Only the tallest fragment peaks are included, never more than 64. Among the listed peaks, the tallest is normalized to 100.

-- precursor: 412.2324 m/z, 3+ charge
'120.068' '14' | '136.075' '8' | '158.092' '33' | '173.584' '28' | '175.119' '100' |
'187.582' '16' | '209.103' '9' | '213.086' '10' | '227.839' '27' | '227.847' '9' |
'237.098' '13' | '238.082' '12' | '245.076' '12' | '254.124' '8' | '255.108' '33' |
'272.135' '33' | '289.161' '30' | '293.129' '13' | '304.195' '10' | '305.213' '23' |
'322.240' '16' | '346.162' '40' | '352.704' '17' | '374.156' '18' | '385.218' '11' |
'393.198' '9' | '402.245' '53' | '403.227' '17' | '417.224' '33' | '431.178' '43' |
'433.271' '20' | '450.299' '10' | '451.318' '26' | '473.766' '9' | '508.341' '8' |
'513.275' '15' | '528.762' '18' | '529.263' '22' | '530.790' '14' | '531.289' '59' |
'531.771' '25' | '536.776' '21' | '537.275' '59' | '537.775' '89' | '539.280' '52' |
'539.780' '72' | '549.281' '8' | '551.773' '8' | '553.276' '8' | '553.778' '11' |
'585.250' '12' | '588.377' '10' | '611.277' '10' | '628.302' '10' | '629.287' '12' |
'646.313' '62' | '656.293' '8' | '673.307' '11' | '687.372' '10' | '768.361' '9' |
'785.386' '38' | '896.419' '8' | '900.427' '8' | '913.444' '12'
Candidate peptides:
#1 [TMTpro]-QRDELNR 99%
PTMs: a TMTpro tag on the N-terminus
Calculated monoisotopic mass: 1233.6750 Da
Error: +0.3 ppm
Protein match: Platelet-activating factor acetylhydrolase IB subunit beta (PAFAH1B1, P43034)
Position in protein: 7-13
Taxon: Homo sapiens
Measured neutral mass: 1233.675 Da
Order taken from the database: none
Ion assignments: 158.09 -> y1-NH3 | 175.12 -> y1 | 272.14 -> y2-NH3 | 289.16 -> y2 | 305.21 -> cleaved tag | 352.70 -> b3++ | 385.22 -> y3-NH3 | 393.20 -> y6-NH3++ | 402.25 -> y3 | 417.22 -> b4++ | 433.27 -> b1 | 473.77 -> b5++ | 513.28 -> y4-H2O | 530.79 -> b6++ | 531.29 -> y4 | 628.30 -> y5-H2O | 629.29 -> y5-NH3 | 646.31 -> y5 | 687.37 -> b3-NH3 | 785.39 -> y6-NH3

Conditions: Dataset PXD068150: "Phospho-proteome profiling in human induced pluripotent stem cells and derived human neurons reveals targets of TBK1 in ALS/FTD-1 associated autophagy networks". Sample source (organism): Homo sapiens. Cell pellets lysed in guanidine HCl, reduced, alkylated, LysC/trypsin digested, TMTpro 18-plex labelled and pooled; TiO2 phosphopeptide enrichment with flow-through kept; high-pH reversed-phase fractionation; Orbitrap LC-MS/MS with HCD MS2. Recorded for this sample: method: TMTpro 18-plex, Orbitrap HCD MS2. Protease for the digest: trypsin. Fragmentation = HCD.